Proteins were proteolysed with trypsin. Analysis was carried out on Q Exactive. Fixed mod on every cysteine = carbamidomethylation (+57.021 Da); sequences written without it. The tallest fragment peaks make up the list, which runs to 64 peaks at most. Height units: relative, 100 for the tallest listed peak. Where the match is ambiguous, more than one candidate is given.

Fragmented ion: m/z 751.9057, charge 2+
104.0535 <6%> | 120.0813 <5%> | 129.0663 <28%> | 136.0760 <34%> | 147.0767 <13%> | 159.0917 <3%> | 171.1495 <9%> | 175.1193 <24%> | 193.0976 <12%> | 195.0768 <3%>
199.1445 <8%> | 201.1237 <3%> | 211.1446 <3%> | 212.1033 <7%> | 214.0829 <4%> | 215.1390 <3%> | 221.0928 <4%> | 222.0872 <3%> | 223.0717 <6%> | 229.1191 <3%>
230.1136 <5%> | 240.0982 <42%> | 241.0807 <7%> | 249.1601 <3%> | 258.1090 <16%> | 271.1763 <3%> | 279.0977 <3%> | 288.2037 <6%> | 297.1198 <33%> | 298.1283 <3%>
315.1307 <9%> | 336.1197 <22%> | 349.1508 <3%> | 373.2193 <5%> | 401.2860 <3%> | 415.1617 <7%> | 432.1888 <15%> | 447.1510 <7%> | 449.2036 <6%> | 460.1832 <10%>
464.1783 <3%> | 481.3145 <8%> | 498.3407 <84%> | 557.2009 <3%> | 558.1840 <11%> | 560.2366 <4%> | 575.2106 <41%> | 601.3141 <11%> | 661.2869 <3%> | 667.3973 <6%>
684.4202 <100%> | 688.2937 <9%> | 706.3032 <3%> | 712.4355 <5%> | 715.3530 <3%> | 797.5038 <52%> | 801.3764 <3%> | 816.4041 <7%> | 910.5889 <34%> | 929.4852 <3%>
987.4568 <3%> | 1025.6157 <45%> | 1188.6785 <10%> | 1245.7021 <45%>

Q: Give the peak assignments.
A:
136.0760: imm Y
159.0917: imm W
175.1193: y1
193.0976: internal-GY-CO
201.1237: internal-DL-CO
211.1446: internal-PI
221.0928: internal-GY
229.1191: internal-DL
230.1136: a2
240.0982: b2-H2O
241.0807: b2-NH3
258.1090: b2
271.1763: y2-NH3
279.0977: internal-YD
288.2037: y2
297.1198: b3-H2O
298.1283: b3-H2O iso1
315.1307: b3
336.1197: internal-GYD
349.1508: internal-QGY
401.2860: y3
449.2036: internal-GYDL
460.1832: b4-H2O
464.1783: internal-QGYD
481.3145: y4-NH3
498.3407: y4
575.2106: b5-H2O
667.3973: y5-NH3
684.4202: y5
688.2937: b6-H2O
706.3032: b6
797.5038: y6
801.3764: b7-H2O
910.5889: y7
987.4568: b8-H2O
1025.6157: y8
1188.6785: y9
1245.7021: y10

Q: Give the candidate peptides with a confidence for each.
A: EQGYDLIWPIIR
Est. probability: 0.99
Lower-ranked matches: n/a
Likely interfering peptide: VVITATQMMESMITNPMPTR, 3+, precursor 751.04. Ions: b2 199.1445, y3 373.2193, y5 601.3141, y6 715.3530, y7 816.4041, y8 929.4852